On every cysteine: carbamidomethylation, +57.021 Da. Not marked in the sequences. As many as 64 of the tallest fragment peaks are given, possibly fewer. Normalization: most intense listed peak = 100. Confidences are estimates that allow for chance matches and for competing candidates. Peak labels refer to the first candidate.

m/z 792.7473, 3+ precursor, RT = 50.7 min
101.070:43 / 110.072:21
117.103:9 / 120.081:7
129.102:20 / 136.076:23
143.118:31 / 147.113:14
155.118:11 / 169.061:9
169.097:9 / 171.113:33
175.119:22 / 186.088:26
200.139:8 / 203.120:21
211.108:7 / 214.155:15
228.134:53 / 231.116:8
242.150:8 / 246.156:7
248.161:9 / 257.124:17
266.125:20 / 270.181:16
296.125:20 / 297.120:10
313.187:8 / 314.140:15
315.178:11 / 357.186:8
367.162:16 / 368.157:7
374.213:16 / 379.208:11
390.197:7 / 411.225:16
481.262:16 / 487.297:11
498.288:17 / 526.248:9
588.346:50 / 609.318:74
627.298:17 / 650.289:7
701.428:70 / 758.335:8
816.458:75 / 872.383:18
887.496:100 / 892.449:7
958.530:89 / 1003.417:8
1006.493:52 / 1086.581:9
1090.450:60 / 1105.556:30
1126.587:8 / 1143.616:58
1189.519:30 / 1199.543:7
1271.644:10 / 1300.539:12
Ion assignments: 175.119 (y1 +R); 246.156 (y2 +A); 374.213 (y3 +Q); 487.297 (y4 +I); 588.346 (y5 +T); 701.428 (y6 +I); 816.458 (y7 +D); 887.496 (y8 +A); 958.530 (y9 +A); 1086.581 (y10 +Q); 1143.616 (y11 +G); 231.116 (b2 +VM); 481.262 (b4 +IH); 609.318 (b5 +Q); 892.449 (b7 +PW); 1006.493 (b9 +GG); 1105.556 (b10 +V); 357.186 (y3-NH3); 1126.587 (y11-NH3); 203.120 (a2); 186.088 (int. QG); 200.139 (int. VQ-CO); 214.155 (int. IQ-CO); 228.134 (int. VQ); 242.150 (int. IQ); 257.124 (int. GQA); 266.125 (int. HQ); 313.187 (int. IQA); 379.208 (int. IHQ); 101.070 (Q immonium); 110.072 (H immonium)
Best match: VMIHQPWGGVQGQAADITIQAR, 99%
Modified residues: none
Calculated mass: 2375.2168 Da
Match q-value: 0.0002
Precursor neutral mass: 2375.220 Da

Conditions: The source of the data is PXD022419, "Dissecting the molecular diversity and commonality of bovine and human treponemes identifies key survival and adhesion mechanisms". The sample: organism: Treponema pedis; material: cell pellet. The sample was digested using trypsin. Instrument | Q Exactive.